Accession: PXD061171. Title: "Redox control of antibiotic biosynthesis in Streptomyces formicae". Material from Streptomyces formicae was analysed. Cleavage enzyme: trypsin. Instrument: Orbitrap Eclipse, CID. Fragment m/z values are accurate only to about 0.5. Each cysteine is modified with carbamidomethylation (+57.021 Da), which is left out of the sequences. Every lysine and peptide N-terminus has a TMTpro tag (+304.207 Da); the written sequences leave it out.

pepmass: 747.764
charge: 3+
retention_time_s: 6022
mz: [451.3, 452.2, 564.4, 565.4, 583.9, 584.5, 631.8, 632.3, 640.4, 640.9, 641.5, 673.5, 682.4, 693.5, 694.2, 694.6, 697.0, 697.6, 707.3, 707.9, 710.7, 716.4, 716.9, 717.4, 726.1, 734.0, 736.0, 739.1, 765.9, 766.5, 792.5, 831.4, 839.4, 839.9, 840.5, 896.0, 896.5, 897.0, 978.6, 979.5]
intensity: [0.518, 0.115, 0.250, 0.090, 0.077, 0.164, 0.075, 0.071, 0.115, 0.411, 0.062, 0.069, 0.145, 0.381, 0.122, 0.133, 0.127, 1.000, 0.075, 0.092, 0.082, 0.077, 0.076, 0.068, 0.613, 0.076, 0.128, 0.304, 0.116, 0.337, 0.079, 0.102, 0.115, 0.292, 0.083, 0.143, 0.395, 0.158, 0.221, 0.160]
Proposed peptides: {"LLWNFPDATSVEIK": "99%"}
Mods: only the fixed ones
Calculated monoisotopic mass: 2240.2702 Da
Backbone bonds with an ion: 6 of 13
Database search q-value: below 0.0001
Protein: Choice-of-anchor A family protein (KY5_0764, A0A291Q2F1)
Position in protein: 297-310
Organism: Streptomyces formicae
Order taken from the database: L1-F5, D7-S10
Annotated peaks: 451.3 (y1), 452.2 (y1 13C), 564.4 (y2), 565.4 (y2 13C), 583.9 (y8++), 632.3 (y9++), 693.5 (y3), 697.0 (y10-H2O++), 716.4 (b10-H2O++), 765.9 (b11-H2O++), 792.5 (y4), 839.9 (b12++), 896.5 (b13++), 978.6 (b5), 979.5 (b5 13C)